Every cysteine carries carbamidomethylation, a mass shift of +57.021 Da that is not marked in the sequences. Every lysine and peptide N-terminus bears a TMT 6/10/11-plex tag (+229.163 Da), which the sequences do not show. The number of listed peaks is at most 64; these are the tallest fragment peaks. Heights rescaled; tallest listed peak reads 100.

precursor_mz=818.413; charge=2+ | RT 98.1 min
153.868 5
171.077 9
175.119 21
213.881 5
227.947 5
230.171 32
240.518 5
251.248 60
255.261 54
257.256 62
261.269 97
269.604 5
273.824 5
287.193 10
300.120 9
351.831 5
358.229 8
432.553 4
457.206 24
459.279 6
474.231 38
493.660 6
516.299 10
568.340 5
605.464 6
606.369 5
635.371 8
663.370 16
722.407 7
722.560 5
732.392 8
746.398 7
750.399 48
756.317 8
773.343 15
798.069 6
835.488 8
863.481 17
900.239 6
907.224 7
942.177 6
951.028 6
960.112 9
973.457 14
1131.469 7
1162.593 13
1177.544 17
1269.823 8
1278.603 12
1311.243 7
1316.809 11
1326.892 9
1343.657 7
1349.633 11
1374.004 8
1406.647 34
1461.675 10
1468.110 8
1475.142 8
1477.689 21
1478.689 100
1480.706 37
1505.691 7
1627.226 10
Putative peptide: GATGFSIP[+15.9949]GEP[+15.9949]GER (0.70)
Fragment annotation: 175.119 is y1+, 230.171 is whole tag, 287.193 is b1+, 300.120 is internal-P[+15.9949]GE, 358.229 is b2+, 457.206 is y4-NH3+, 459.279 is b3+, 474.231 is y4+, 516.299 is b4+, 635.371 is a5+, 663.370 is b5+, 722.407 is a6+, 732.392 is b6-H2O+, 750.399 is b6+, 756.317 is y7-NH3+, 773.343 is y7+, 835.488 is a7+, 863.481 is b7+, 973.457 is y9+, 1162.593 is b10+, 1177.544 is y11+, 1278.603 is y12+, 1349.633 is y13+

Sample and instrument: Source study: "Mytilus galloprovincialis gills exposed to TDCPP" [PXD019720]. Organism: Mytilus galloprovincialis. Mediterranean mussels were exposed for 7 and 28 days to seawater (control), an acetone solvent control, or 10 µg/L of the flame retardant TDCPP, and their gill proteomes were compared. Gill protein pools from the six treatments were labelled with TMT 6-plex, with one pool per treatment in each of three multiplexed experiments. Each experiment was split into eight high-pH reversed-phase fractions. Sample conditions: run type: fraction series; material: gills; mixed conditions: control, solvent control (acetone) and TDCPP 10 µg/L at 7 and 28 days; extract: high pH reversed-phase peptide fraction; fraction: fraction 3. Proteolysis: trypsin. Note that the instrument was LTQ Orbitrap Elite.